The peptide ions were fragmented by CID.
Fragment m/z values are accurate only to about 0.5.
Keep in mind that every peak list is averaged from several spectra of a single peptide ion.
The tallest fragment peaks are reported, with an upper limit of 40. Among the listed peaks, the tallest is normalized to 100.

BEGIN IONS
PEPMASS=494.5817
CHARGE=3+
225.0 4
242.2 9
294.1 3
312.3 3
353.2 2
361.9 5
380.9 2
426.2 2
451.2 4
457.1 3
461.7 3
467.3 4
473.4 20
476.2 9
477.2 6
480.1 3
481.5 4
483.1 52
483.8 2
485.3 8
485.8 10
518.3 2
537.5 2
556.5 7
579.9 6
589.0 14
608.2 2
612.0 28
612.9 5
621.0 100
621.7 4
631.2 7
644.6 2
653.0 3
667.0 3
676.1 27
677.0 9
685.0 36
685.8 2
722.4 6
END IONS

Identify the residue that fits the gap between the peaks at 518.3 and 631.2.
The residue mass of leucine or isoleucine (L/I) is 113.1, which matches the gap of 112.9.

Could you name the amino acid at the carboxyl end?
K, that is, lysine.

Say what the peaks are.
294.1  y(2)+ +FK
722.4  y(6)+
361.9  y(6)++
426.2  y(7)++ +E
483.1  y(8)++ +I
556.5  y(9)++ +M[+15.9949]
621.0  y(10)++ +E
685.0  y(11)++ +Q
242.2  b(2)+ +IQ
518.3  b(4)+ +EM[+15.9949]
631.2  b(5)+ +I
473.4  b(8)++ +ENA
612.0  y(10)-H2O++
676.1  y(11)-H2O++

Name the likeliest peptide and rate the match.
* IQEM[+15.9949]IENADKFK (confidence 99%)